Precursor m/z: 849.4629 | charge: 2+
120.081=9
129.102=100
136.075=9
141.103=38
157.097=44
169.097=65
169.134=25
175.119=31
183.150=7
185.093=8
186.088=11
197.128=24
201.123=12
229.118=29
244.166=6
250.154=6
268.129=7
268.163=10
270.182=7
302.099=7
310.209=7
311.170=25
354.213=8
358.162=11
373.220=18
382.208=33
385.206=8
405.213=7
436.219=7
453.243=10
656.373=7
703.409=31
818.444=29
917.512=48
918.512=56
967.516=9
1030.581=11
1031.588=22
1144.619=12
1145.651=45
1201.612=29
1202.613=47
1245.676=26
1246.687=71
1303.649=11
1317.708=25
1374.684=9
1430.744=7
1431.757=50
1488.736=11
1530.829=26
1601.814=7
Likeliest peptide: APVNATNIVDSAGTVLR
Confidence: very strong
Calculated mass: 1696.9108 Da
Share of listed intensity explained: 34%
Bonds covered: 10 of 16
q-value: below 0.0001
Order not shown by the fragments: A1-P2, S11-L16
Peak identities: a2 141.103, b2 169.097, y1 175.119, b3-H2O 250.154, b3 268.163, internal PVN 311.170, a4 354.213, b4 382.208, b5-NH3 436.219, b5 453.243, y7 703.409, y8 818.444, y9 917.512, y10 1030.581, y11 1144.619, y12 1245.676, y14 1430.744

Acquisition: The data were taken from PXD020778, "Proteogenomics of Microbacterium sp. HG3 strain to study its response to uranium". Taxonomy: Microbacterium sp. Sample conditions: strain: HG3. Digestion was done with trypsin. Data were collected on Q Exactive HF.